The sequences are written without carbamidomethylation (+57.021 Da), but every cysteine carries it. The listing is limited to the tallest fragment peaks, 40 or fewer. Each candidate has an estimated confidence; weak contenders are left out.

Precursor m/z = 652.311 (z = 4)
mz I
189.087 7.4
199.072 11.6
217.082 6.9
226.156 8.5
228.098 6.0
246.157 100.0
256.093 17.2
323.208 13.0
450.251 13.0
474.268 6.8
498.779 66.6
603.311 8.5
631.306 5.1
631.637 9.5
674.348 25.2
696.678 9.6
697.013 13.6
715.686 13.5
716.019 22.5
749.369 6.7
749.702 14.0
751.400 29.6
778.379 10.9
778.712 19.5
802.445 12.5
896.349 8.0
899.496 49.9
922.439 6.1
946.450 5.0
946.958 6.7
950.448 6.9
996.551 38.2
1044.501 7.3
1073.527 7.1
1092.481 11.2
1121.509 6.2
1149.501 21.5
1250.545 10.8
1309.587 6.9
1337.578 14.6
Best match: GSESTGPVTCRDEYAPPKAELDAR
Match probability: 0.99
Other candidates: none in contention
Mods: only the fixed ones | Monoisotopic mass: 2605.2078 Da | Matched intensity: 79% | Bonds covered: 12 of 23 | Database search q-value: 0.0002 | Neutral mass: 2605.215 Da
Fragment matches:
ion	m/z
ST internal	189.087
SE-H2O internal	199.072
SE internal	217.082
PK internal	226.156
y2	246.157
b3-H2O	256.093
PPK internal	323.208
y8++	450.251
y4	474.268
y9++	498.779
y5	603.311
y16+++	631.306
y16+++ isotope	631.637
y6	674.348
y18+++	696.678
y18+++ isotope	697.013
y19+++	715.686
y19+++ isotope	716.019
y20+++	749.369
y20+++ isotope	749.702
y21+++	778.379
y21+++ isotope	778.712
y7	802.445
y8	899.496
y16++	946.450
y16++ isotope	946.958
y9	996.551

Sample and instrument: Sample source (organism): Sus scrofa domesticus. The sample: material: decellularized heart extracellular matrix hydrogel. Digestion was done with trypsin. For these measurements the instrument was Q Exactive HF and fragmentation was done by HCD.